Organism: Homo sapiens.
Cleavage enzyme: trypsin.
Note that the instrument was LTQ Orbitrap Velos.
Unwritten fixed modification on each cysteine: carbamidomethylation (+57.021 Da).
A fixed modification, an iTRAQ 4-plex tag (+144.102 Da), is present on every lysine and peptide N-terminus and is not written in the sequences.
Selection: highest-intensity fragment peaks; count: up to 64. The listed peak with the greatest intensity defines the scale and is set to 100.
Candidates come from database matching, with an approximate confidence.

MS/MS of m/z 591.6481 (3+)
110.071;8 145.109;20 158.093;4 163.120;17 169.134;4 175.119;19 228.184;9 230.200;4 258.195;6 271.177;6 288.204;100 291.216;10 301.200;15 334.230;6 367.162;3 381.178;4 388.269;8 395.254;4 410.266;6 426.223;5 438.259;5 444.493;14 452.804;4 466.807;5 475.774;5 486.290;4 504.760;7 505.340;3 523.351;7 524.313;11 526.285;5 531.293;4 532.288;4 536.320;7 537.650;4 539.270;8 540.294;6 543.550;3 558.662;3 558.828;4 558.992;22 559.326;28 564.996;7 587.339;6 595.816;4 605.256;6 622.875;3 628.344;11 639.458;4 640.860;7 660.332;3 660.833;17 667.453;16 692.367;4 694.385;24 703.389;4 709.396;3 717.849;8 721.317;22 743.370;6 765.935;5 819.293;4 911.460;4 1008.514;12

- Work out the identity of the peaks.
  175.12  y1
288.20  y2
559.33  y5
258.20  b1
395.25  b2
667.45  b3
334.23  b3++
466.81  b6++
524.31  b7++
743.37  b11++
158.09  y1-NH3
271.18  y2-NH3
628.34  y6-H3PO4
911.46  y9-H3PO4
1008.51  y10-H3PO4
504.76  y10-H3PO4++
640.86  y11-H3PO4++
709.40  y12-H3PO4++
558.83  b8-H3PO4++
587.34  b9-H3PO4++
694.39  b11-H3PO4++
230.20  a1
639.46  a3
558.99  p-H3PO4+++
381.18  int PPAD
410.27  int HK
110.07  imm(H)
145.11  cleaved tag

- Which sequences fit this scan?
  LHKPPADS(ph)GVDLR (confidence 99%)

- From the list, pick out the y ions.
  y1, y2 and y5.

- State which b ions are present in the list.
  b1, b2, b3, b6, b7 and b11.

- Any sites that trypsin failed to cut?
  No, none.